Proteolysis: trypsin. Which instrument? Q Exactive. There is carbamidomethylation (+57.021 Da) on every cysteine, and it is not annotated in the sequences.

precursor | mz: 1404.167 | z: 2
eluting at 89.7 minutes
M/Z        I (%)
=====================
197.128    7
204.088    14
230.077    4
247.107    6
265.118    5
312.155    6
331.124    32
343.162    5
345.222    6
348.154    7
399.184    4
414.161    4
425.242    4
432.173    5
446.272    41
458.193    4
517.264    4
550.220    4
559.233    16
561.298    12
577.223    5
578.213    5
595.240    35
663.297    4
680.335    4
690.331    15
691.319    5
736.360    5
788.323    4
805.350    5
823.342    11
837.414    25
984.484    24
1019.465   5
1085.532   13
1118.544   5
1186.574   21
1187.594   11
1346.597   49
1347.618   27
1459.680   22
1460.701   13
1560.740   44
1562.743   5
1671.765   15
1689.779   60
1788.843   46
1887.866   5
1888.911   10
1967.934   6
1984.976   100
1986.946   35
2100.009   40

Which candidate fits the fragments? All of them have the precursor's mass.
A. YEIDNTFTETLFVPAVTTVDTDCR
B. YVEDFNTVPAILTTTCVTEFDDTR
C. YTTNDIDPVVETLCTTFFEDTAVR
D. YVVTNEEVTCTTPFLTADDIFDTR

Choice C (YTTNDIDPVVETLCTTFFEDTAVR). Matched fragment ions of the b and y series: 0 for A, 1 for B, 20 for C and 0 for D.

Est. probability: 90%
Explained peaks:
197.13  internal PV
230.08  internal ND
247.11  b2-H2O
265.12  b2
312.16  internal DPV
331.12  internal TND
343.16  internal NDI
345.22  y3
348.15  b3-H2O
425.24  internal IDPV
432.17  internal TTND
446.27  y4
561.30  y5
577.22  b5-H2O
578.21  b5-NH3
595.24  b5
690.33  y6
805.35  b7-H2O
823.34  b7
837.41  y7
984.48  y8
1019.47  b9
1085.53  y9
1118.54  b10
1186.57  y10
1346.60  y11
1459.68  y12
1560.74  y13
1671.77  y14-H2O
1689.78  y14
1788.84  y15
1967.93  y17-NH3
1984.98  y17
2100.01  y18